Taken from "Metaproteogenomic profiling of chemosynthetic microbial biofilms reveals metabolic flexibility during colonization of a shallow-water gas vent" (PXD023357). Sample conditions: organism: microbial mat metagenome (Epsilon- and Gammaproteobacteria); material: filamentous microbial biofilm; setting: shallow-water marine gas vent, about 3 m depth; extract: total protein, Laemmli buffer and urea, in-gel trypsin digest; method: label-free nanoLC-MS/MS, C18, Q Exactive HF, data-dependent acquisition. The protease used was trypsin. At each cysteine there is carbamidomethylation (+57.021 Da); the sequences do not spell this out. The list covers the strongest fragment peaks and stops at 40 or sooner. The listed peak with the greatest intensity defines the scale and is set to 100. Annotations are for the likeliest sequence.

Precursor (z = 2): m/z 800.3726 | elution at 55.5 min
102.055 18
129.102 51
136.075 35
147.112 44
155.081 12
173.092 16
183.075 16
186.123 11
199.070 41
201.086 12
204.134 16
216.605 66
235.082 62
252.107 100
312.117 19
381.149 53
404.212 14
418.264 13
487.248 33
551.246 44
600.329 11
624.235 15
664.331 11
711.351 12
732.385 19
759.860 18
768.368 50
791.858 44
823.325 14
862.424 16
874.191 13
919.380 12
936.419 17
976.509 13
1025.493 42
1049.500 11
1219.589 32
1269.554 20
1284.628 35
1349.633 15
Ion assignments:
147.112,y1+ +K
204.134,y2+ +G
404.212,y4+ +EA
551.246,y5+ +M[+15.9949]
664.331,y6+ +I
976.509,y9+ +AQI
1219.589,y11+ +NE
252.107,b2+ +NH
381.149,b3+ +E
624.235,b5+ +NE
823.325,b7+ +AQ
936.419,b8+ +I
1049.500,b9+ +I
129.102,y1-H2O+
186.123,y2-H2O+
487.248,y5-CH4SO+
600.329,y6-CH4SO+
235.082,b2-NH3+
919.380,b8-NH3+
768.368,parent-CH4SO++
791.858,parent-NH3++
173.092,internal-EA-CO
183.075,internal-EA-H2O
201.086,internal-EA
102.055,imm E
Rank 1: NHENEAQIIM[+15.9949]EAGK
Conf.: 0.99
Formula: C65H106N20O25S
Monoisotopic mass: 1598.7359 Da
Matched intensity: 66%
Backbone bonds with an ion: 9 of 13
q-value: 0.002
Order taken from the database: N1-H2, N4-E5, A6-Q7, E11-A12